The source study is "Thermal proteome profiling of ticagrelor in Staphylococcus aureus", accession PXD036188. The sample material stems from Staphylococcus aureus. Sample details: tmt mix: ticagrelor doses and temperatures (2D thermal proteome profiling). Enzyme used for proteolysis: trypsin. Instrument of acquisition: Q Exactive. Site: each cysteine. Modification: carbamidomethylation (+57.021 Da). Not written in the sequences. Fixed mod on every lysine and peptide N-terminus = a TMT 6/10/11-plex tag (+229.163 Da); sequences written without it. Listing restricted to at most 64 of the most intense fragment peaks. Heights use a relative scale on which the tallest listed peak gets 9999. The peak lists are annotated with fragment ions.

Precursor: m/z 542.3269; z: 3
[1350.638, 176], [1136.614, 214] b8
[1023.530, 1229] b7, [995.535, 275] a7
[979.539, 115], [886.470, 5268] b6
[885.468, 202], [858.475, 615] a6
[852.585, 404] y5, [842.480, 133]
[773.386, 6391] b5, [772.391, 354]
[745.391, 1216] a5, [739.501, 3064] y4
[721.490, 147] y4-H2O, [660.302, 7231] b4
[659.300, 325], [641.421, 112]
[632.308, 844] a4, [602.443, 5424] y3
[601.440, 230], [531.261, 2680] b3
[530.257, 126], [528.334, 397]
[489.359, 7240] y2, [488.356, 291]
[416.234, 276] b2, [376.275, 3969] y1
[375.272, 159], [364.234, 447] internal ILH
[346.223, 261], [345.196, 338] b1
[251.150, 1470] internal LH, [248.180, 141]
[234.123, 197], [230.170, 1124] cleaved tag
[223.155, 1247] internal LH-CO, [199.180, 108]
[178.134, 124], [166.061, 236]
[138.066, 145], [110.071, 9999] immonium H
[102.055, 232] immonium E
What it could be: {"DADEILHLIK": "very high"}
PTMs: only the fixed ones | Elemental formula: C68[13C]8H127N15[15N]2O21 | Matched intensity: 94% | Bond coverage: 9 of 9 | Observed mass: 1623.959 Da